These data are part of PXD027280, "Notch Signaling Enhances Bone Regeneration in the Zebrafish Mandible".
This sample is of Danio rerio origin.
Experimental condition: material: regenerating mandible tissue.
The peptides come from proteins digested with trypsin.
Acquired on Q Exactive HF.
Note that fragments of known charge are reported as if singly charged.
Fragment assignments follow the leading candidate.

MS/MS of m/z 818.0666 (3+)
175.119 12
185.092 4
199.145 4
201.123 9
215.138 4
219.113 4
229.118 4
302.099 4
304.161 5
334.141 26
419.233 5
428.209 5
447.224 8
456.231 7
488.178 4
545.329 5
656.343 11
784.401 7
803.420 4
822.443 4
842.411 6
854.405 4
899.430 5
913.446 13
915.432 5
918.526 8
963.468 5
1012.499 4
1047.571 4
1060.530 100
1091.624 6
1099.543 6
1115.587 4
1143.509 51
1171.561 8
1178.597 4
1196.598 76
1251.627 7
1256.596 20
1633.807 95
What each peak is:
1196.598 → y11
1143.509 → b10
1256.596 → b11
913.446 → y8
175.119 → y1
656.343 → b6
201.123 → internal DL-CO
784.401 → y7
456.231 → y4
1099.543 → y10
842.411 → b7
899.430 → b8
963.468 → y17++
1012.499 → y9
488.178 → internal WGED
229.118 → internal DL
302.099 → internal GED
1178.597 → y11-H2O
185.092 → internal PS
Peptide candidates:
* RIEGAEWGEDLPSVESQLGSHR - high
Calculated monoisotopic mass: 2451.1779 Da; Explained intensity: 45%; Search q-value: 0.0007; From protein: Plectin (pleca, A0A8M9P1W1); Location: 740-761; Protein's organism: Danio rerio; Neutral mass: 2451.178 Da